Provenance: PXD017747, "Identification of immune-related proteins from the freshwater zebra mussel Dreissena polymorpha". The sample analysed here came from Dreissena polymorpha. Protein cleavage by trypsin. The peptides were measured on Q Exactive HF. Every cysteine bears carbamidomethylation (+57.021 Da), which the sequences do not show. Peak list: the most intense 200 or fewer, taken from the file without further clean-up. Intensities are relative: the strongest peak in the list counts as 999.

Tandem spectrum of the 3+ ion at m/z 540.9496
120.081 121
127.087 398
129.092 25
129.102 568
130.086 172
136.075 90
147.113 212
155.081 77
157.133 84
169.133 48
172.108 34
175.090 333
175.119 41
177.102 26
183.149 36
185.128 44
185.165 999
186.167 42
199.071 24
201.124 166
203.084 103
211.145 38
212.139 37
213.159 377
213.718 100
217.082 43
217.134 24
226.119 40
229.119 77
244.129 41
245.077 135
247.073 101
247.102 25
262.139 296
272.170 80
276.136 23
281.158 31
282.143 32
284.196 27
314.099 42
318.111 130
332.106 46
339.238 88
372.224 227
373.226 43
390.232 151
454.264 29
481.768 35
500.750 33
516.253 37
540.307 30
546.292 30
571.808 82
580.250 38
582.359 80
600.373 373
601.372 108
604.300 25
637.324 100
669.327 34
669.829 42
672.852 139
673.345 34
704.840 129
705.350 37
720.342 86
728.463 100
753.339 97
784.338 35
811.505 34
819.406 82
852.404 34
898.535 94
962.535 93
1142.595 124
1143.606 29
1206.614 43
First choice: VLAMDESM[Oxidation]KPIKDK
Confidence: near certain, 99%
Other possibilities: -
PTMs: oxidation on M8
Calculated mass: 1619.8263 Da
Matched intensity: 70%
Bonds covered: 10 of 13
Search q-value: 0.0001
Protein's organism: Dreissena polymorpha
Neutral mass: 1619.827 Da
Identified fragments:
* 129.102 = y1-H2O
* 130.086 = y1-NH3
* 147.113 = y1
* 157.133 = internal LA-CO
* 175.090 = internal AM-CO
* 183.149 = internal PI-CO
* 185.128 = internal LA
* 185.165 = a2
* 186.167 = a2+i
* 199.071 = internal ES-H2O
* 203.084 = internal AM
* 211.145 = internal PI
* 213.159 = b2
* 217.082 = internal ES
* 244.129 = y2-H2O
* 245.077 = internal DE
* 247.073 = internal MD
* 262.139 = y2
* 276.136 = internal M[Oxidation]K
* 284.196 = b3
* 314.099 = internal DES-H2O
* 318.111 = internal AMD
* 332.106 = internal DES
* 339.238 = internal KPI
* 372.224 = y3-H2O
* 373.226 = y3-H2O+i
* 390.232 = y3
* 454.264 = internal PIKD
* 481.768 = y8²⁺
* 546.292 = y9²⁺
* 582.359 = y5-H2O
* 600.373 = y5
* 601.372 = y5+i
* 637.324 = y11-CH4SO²⁺
* 669.327 = y11²⁺
* 669.829 = y11²⁺+i
* 704.840 = y12²⁺
* 728.463 = y6
* 811.505 = y7-CH4SO
* 898.535 = y8-CH4SO
* 962.535 = y8
* 1206.614 = y10